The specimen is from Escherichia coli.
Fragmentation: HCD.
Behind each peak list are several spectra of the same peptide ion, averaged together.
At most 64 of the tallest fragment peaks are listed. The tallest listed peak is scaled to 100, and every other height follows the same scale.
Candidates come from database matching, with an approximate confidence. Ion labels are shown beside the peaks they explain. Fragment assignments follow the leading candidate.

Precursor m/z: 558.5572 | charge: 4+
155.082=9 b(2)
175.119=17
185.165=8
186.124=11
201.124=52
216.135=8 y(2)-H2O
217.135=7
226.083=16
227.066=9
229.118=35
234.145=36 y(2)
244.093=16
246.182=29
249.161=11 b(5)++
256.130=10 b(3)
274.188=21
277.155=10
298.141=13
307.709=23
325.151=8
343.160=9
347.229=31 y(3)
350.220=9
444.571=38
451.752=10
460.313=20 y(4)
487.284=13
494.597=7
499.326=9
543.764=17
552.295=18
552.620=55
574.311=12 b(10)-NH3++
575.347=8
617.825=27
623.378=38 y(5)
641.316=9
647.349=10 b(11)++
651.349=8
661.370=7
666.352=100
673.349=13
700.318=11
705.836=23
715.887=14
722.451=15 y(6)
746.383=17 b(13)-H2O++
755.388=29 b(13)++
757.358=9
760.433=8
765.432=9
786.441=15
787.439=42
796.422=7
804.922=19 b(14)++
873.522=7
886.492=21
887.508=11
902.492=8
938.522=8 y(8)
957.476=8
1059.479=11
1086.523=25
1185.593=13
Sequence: PGTIKPH[Carbamidomethyl]TKFESEVYILSK
Confidence in the match: weak, 50%
Other candidates: PGTIKPHTK[Carbamidomethyl]FESEVYILSK (very weak, 15%); PGTIK[Carbamidomethyl]PHTKFESEVYILSK (very weak, 15%); PGTIKPHTKFE[Carbamidomethyl]SEVYILSK (very weak, 15%)